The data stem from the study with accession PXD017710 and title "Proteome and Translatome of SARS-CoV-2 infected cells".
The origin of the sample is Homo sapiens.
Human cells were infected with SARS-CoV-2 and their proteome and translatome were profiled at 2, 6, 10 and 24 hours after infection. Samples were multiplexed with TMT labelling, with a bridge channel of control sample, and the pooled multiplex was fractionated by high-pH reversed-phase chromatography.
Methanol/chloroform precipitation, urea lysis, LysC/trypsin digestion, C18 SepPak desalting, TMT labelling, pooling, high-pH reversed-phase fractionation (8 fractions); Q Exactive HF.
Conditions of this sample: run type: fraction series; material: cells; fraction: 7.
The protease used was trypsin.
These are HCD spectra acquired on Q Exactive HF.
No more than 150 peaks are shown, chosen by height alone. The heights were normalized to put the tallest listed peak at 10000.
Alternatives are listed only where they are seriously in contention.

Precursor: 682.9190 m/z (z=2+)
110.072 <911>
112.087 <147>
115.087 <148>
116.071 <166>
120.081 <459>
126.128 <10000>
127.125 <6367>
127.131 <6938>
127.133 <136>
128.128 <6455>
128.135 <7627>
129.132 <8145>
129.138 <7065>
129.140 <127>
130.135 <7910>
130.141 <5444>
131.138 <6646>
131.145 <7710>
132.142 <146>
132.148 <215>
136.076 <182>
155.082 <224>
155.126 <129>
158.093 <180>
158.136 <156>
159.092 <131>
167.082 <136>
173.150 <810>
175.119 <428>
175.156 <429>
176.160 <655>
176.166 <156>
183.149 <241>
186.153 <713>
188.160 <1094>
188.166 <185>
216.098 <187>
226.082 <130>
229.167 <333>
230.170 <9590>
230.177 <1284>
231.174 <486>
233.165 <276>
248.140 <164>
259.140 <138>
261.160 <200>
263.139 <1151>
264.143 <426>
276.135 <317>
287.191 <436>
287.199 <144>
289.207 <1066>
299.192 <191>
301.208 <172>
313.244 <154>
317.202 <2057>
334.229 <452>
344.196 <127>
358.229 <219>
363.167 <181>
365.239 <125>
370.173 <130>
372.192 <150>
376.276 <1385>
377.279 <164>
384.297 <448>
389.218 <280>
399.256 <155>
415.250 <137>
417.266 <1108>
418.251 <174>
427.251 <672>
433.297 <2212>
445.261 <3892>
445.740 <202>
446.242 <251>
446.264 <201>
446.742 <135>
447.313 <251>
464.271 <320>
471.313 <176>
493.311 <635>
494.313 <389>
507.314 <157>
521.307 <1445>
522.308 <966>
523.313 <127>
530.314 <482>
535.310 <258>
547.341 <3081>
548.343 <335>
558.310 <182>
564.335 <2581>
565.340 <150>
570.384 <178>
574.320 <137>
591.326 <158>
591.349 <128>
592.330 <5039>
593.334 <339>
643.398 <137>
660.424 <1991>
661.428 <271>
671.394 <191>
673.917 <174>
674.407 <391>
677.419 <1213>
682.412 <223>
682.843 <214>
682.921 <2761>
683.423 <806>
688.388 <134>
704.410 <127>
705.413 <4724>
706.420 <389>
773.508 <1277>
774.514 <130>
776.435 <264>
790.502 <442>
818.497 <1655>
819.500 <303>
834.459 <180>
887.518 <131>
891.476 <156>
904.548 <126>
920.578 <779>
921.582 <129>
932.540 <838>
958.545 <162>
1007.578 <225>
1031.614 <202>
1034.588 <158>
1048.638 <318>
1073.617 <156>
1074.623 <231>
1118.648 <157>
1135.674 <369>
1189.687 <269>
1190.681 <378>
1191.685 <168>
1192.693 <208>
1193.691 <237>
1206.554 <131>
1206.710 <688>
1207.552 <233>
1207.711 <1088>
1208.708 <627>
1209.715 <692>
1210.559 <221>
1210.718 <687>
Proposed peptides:
1. [+229.1629]-SQFLINGK[+229.1629], probability 0.99
Mods: a TMT 6/10/11-plex tag on the N-terminus and a TMT 6/10/11-plex tag on K8; Precursor error: +0.4 ppm; Matched intensity: 83%; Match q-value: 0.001; Taxon: Homo sapiens; Neutral mass: 1363.823 Da; Stretches of unproven order: none
Annotated peaks: 376.276 (y(1)+), 433.297 (y(2)+), 547.341 (y(3)+), 660.424 (y(4)+), 773.508 (y(5)+), 920.578 (y(6)+), 1048.638 (y(7)+), 317.202 (b(1)+), 445.261 (b(2)+), 592.330 (b(3)+), 705.413 (b(4)+), 818.497 (b(5)+), 932.540 (b(6)+), 530.314 (y(3)-NH3+), 643.398 (y(4)-NH3+), 1031.614 (y(7)-NH3+), 427.251 (b(2)-H2O+), 574.320 (b(3)-H2O+), 688.388 (b(4)-NH3+), 289.207 (a(1)+), 417.266 (a(2)+), 564.335 (a(3)+), 677.419 (a(4)+), 790.502 (a(5)+), 904.548 (a(6)+), 673.917 (prec-H2O++), 674.407 (prec-NH3++), 682.921 (prec++), 233.165 (int(FL-CO)), 248.140 (int(QF-CO)), 261.160 (int(FL)), 276.135 (int(QF)), 389.218 (int(QFL)), 120.081 (imm F), 230.170 (cleaved tag), 126.128 (tag reporter), 127.125 (tag reporter), 127.131 (tag reporter), 127.133 (tag reporter), 128.128 (tag reporter), 128.135 (tag reporter), 129.132 (tag reporter), 129.138 (tag reporter), 129.140 (tag reporter), 130.135 (tag reporter), 130.141 (tag reporter), 131.138 (tag reporter), 131.145 (tag reporter), 132.142 (tag reporter isotope), 132.148 (tag reporter isotope), 231.174 (cleaved tag isotope), 377.279 (y(1)+ isotope), 446.264 (b(2)+ isotope), 548.343 (y(3)+ isotope), 565.340 (a(3)+ isotope), 593.334 (b(3)+ isotope), 661.428 (y(4)+ isotope), 683.423 (prec++ isotope), 706.420 (b(4)+ isotope), 774.514 (y(5)+ isotope), 819.500 (b(5)+ isotope), 921.582 (y(6)+ isotope)